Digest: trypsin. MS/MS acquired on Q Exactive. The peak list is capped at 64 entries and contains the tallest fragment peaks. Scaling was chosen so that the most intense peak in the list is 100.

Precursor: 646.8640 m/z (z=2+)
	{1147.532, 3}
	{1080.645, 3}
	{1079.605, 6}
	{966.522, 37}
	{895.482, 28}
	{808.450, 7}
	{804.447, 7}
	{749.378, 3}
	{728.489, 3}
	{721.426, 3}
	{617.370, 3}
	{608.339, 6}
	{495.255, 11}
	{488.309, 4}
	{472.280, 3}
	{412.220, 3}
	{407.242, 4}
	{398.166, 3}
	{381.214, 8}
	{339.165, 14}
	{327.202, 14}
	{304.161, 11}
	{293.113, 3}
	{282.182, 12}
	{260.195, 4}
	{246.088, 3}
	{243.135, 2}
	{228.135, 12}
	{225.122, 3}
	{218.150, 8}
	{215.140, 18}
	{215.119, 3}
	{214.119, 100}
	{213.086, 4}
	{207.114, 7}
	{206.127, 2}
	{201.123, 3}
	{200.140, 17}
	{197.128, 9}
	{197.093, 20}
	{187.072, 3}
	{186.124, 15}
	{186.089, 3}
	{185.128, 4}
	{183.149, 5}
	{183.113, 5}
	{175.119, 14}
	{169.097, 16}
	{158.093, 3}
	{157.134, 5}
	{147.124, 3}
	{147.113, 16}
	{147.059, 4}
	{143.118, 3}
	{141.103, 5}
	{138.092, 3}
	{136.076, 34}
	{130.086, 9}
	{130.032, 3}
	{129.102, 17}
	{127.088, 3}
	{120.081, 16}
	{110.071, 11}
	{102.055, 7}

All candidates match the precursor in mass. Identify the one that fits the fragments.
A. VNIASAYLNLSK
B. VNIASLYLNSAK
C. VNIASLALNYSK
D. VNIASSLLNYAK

D, that is, VNIASSLLNYAK.

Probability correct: 99%
Fragment annotation: 214.119 is b2, 966.522 is y9, 136.076 is immonium Y, 895.482 is y8, 197.093 is b2-NH3, 200.140 is y2-H2O, 129.102 is y1-H2O, 147.113 is y1, 186.124 is a2, 327.202 is b3, 228.135 is internal-NI, 495.255 is y4, 130.086 is y1-NH3, 381.214 is y3, 218.150 is y2, 808.450 is y7, 1079.605 is y10, 608.339 is y5, 157.134 is internal-IA-CO, 185.128 is internal-IA, 201.123 is y2-NH3, 721.426 is y6